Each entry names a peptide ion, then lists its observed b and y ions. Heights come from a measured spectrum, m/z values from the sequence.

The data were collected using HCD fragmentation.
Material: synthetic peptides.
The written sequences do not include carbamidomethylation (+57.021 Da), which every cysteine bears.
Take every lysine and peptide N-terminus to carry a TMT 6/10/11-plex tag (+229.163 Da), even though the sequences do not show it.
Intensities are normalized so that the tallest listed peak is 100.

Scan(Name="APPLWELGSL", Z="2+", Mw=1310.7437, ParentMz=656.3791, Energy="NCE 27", mzs=np.array([132.102, 219.134, 276.155, 301.207, 389.239, 518.282, 608.397, 704.361, 794.476, 923.519, 1011.551, 1036.603, 1093.624]), intensities=np.array([6, 20, 9, 12, 18, 4, 100, 2, 45, 81, 1, 18, 8]), label=["y1", "y2", "y3", "b1", "y4", "y5", "b4", "y6", "b5", "b6", "y9", "b7", "b8"])

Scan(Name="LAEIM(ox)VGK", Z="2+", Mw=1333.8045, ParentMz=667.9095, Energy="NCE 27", mzs=np.array([343.254, 376.276, 414.291, 433.297, 532.366, 543.334, 656.418, 679.401, 792.485, 803.453, 902.522, 921.528, 992.565]), intensities=np.array([100, 52, 45, 58, 38, 94, 68, 52, 34, 21, 22, 13, 53]), label=["b1", "y1", "b2", "y2", "y3", "b3", "b4", "y4", "y5", "b5", "b6", "y6", "y7"])

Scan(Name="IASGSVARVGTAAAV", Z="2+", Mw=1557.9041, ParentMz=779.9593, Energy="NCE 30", mzs=np.array([118.086, 189.123, 260.160, 331.198, 343.254, 372.722, 408.240, 414.291, 486.295, 489.267, 501.323, 535.830, 558.345, 564.340, 588.335, 614.864, 645.377, 650.383, 685.901, 721.420, 744.436, 815.473, 914.542, 971.584, 1001.574, 1058.595, 1145.627, 1216.664, 1370.795]), intensities=np.array([2, 6, 3, 2, 100, 2, 6, 48, 17, 2, 21, 6, 9, 3, 3, 11, 11, 27, 70, 97, 20, 18, 6, 3, 5, 15, 30, 71, 2]), label=["y1", "y2", "y3", "y4", "b1", "y8²⁺", "y9²⁺", "b2", "b8²⁺", "y6", "b3", "b9²⁺", "b4", "b10²⁺", "y7", "b11²⁺", "b5", "b12²⁺", "b13²⁺", "b14²⁺", "y8", "y9", "y10", "b8", "y11", "y12", "y13", "y14", "b13"])

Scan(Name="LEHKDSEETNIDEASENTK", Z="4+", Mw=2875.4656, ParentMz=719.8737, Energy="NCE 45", mzs=np.array([239.165, 305.182, 322.876, 343.254, 361.218, 376.276, 390.229, 433.243, 472.297, 476.257, 477.323, 483.810, 504.264, 509.940, 541.324, 547.954, 584.840, 585.649, 591.366, 609.356, 618.319, 649.361, 713.883, 720.409, 764.406, 807.441, 821.428, 877.970, 878.478, 935.483, 1000.005, 1007.521, 1081.641, 1122.548, 1426.758]), intensities=np.array([1, 9, 5, 23, 25, 83, 17, 23, 44, 26, 63, 26, 20, 10, 87, 8, 18, 2, 73, 12, 4, 59, 75, 26, 24, 51, 100, 7, 16, 26, 3, 4, 4, 4, 1]), label=["y2²⁺", "b3²⁺", "b4³⁺", "b1", "b5³⁺", "y1", "b6³⁺", "b7³⁺", "b2", "b8³⁺", "y2", "b4²⁺", "y7²⁺", "b9³⁺", "b5²⁺", "b10³⁺", "b6²⁺", "b11³⁺", "y3", "b3", "y9²⁺", "b7²⁺", "b8²⁺", "y4", "b9²⁺", "y5", "b10²⁺", "b11²⁺", "y6", "b12²⁺", "b13²⁺", "y7", "b5", "y8", "b8"])

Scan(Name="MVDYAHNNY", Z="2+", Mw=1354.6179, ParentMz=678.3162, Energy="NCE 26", mzs=np.array([182.081, 296.124, 361.211, 410.167, 460.279, 473.736, 530.758, 547.226, 575.306, 587.779, 618.263, 738.369, 781.326, 809.406, 896.353, 946.465, 995.422]), intensities=np.array([3, 2, 3, 9, 2, 53, 86, 17, 37, 65, 4, 24, 6, 100, 1, 32, 2]), label=["y1", "y2", "b1", "y3", "b2", "b6²⁺", "b7²⁺", "y4", "b3", "b8²⁺", "y5", "b4", "y6", "b5", "y7", "b6", "y8"])

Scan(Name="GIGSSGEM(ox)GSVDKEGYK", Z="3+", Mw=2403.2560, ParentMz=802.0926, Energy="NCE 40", mzs=np.array([287.192, 376.276, 400.276, 457.297, 539.339, 541.834, 544.329, 596.361, 599.348, 631.361, 648.882, 688.383, 692.398, 720.909, 725.403, 794.426, 817.425, 858.948, 887.458, 1015.001, 1082.661, 1197.688, 1440.810]), intensities=np.array([81, 57, 52, 30, 17, 100, 31, 74, 11, 19, 13, 26, 7, 13, 33, 6, 46, 6, 4, 6, 13, 9, 4]), label=["b1", "y1", "b2", "b3", "y2", "y5²⁺", "b4", "y3", "y6²⁺", "b5", "y7²⁺", "b6", "y8²⁺", "y9²⁺", "y4", "y10²⁺", "b7", "y11²⁺", "y12²⁺", "b16²⁺", "y5", "y6", "y9"])

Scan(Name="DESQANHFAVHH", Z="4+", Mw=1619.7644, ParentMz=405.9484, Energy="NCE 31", mzs=np.array([156.077, 293.136, 305.658, 345.197, 374.188, 392.204, 431.209, 463.241, 466.728, 474.240, 530.757, 561.272, 574.273, 579.773, 610.310, 615.291, 689.330, 747.369, 760.367, 861.411]), intensities=np.array([100, 11, 6, 72, 24, 8, 14, 16, 41, 90, 6, 25, 3, 1, 19, 1, 6, 3, 2, 2]), label=["y1", "y2", "y5²⁺", "b1", "y6²⁺", "y3", "y7²⁺", "y4", "y8²⁺", "b2", "y9²⁺", "b3", "y10²⁺", "b8²⁺", "y5", "b9²⁺", "b4", "y6", "b5", "y7"])

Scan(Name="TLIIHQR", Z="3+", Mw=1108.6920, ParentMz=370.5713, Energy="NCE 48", mzs=np.array([175.119, 220.622, 303.178, 331.218, 440.236, 444.302, 553.320, 557.386]), intensities=np.array([27, 3, 16, 100, 10, 31, 2, 2]), label=["y1", "y3²⁺", "y2", "b1", "y3", "b2", "y4", "b3"])

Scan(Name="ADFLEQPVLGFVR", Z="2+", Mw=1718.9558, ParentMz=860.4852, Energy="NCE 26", mzs=np.array([175.119, 274.187, 301.207, 416.234, 421.256, 478.277, 563.303, 591.361, 676.387, 690.430, 787.482, 805.429, 915.541, 933.488, 1030.541, 1044.584, 1129.609, 1157.668, 1242.693, 1299.715, 1304.736, 1419.763, 1446.783, 1545.851]), intensities=np.array([29, 4, 25, 100, 2, 12, 21, 7, 24, 1, 35, 45, 36, 42, 1, 18, 10, 11, 9, 4, 40, 13, 4, 7]), label=["y1", "y2", "b1", "b2", "y3", "y4", "b3", "y5", "b4", "y6", "y7", "b5", "y8", "b6", "b7", "y9", "b8", "y10", "b9", "b10", "y11", "y12", "b11", "b12"])

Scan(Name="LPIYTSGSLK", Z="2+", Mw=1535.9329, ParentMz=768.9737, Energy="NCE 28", mzs=np.array([343.254, 376.276, 440.307, 489.360, 553.391, 576.392, 597.850, 633.413, 716.454, 720.445, 817.502, 821.493, 984.556, 1194.693]), intensities=np.array([100, 10, 2, 3, 5, 2, 12, 4, 4, 6, 2, 6, 4, 20]), label=["b1", "y1", "b2", "y2", "b3", "y3", "y9²⁺", "y4", "b4", "y5", "b5", "y6", "y7", "y9"])

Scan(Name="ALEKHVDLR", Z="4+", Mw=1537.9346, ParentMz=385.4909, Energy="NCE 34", mzs=np.array([175.119, 251.653, 288.203, 301.207, 320.182, 332.877, 346.555, 379.578, 403.230, 413.585, 414.291, 417.920, 450.800, 455.615, 498.811, 502.298, 519.329, 543.334, 563.333, 619.875, 639.357]), intensities=np.array([13, 2, 81, 11, 11, 6, 11, 1, 29, 2, 16, 14, 100, 1, 3, 16, 20, 12, 2, 1, 4]), label=["y1", "y4²⁺", "y2", "b1", "y5²⁺", "y6³⁺", "b5³⁺", "b6³⁺", "y3", "y8³⁺", "b2", "b7³⁺", "b4²⁺", "b8³⁺", "y6²⁺", "y4", "b5²⁺", "b3", "y7²⁺", "y8²⁺", "y5"])

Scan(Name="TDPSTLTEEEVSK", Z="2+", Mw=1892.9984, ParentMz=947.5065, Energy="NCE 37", mzs=np.array([331.218, 376.276, 446.245, 463.308, 543.298, 562.376, 630.330, 691.419, 731.377, 820.461, 844.461, 945.509, 949.504, 1050.552, 1074.552, 1163.636, 1203.594, 1264.683, 1332.637, 1351.715, 1431.705, 1448.768, 1518.737, 1563.795]), intensities=np.array([12, 19, 100, 22, 2, 13, 5, 9, 7, 9, 6, 4, 6, 11, 5, 4, 5, 3, 7, 2, 3, 18, 1, 1]), label=["b1", "y1", "b2", "y2", "b3", "y3", "b4", "y4", "b5", "y5", "b6", "b7", "y6", "y7", "b8", "y8", "b9", "y9", "b10", "y10", "b11", "y11", "b12", "y12"])

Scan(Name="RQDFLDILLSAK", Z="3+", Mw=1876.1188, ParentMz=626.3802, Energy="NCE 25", mzs=np.array([315.182, 324.218, 376.276, 380.760, 388.716, 445.258, 447.313, 502.772, 534.345, 559.314, 615.856, 629.357, 647.429, 672.398, 715.914, 751.432, 760.513, 873.597, 889.509, 988.624, 1004.536, 1117.620, 1230.704, 1248.776]), intensities=np.array([25, 5, 17, 2, 2, 4, 27, 84, 79, 37, 100, 2, 49, 93, 32, 9, 14, 25, 1, 1, 5, 6, 7, 8]), label=["b3²⁺", "y4²⁺", "y1", "y5²⁺", "b4²⁺", "b5²⁺", "y2", "b6²⁺", "y3", "b7²⁺", "b8²⁺", "b3", "y4", "b9²⁺", "b10²⁺", "b11²⁺", "y5", "y6", "b5", "y7", "b6", "b7", "b8", "y9"])

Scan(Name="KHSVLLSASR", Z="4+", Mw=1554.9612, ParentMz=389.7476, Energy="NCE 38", mzs=np.array([175.119, 242.167, 262.151, 271.178, 294.218, 333.188, 362.747, 406.263, 420.220, 455.797, 512.339, 533.304, 587.428, 646.388]), intensities=np.array([48, 9, 7, 10, 18, 11, 45, 100, 59, 39, 9, 24, 4, 7]), label=["y1", "b2³⁺", "y2", "b3³⁺", "b1²⁺", "y3", "b2²⁺", "b3²⁺", "y4", "b4²⁺", "b5²⁺", "y5", "b1", "y6"])